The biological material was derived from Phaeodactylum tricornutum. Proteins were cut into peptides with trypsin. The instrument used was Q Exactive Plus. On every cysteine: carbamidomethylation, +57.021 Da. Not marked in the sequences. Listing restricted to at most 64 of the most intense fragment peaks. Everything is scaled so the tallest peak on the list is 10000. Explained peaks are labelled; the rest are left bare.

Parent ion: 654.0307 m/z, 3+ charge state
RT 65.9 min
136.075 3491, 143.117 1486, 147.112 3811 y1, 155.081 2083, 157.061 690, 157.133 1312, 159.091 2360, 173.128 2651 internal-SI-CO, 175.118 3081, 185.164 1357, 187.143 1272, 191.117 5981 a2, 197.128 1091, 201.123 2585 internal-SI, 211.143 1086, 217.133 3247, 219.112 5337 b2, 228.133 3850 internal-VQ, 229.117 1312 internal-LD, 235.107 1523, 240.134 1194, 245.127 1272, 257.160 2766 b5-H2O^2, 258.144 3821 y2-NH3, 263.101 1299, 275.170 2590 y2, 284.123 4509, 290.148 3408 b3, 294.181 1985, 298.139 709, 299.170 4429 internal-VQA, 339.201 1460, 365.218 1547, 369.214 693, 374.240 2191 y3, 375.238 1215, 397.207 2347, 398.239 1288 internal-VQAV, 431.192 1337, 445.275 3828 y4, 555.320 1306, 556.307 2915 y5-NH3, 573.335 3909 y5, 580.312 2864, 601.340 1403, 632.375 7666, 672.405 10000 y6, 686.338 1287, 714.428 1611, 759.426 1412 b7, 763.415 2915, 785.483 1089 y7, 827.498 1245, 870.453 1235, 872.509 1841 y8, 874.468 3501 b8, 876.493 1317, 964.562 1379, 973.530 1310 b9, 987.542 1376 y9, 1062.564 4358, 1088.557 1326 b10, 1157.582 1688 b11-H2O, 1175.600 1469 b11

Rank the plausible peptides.
FAALKLDDVDSIVQAVQK
Match probability: 99%
Alternatives: none close

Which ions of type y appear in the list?
y1, y2, y3, y4, y5, y6, y7, y8 and y9.

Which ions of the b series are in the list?
b2, b3, b7, b8, b9, b10 and b11.

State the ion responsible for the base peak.
The peak at m/z 672.405 is the ion y6, which here means the last 6 residues (VQAVQK), charge 1+.

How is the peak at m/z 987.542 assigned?
m/z 987.542 is labelled y9, which refers to the last 9 residues (DSIVQAVQK), charge 1+.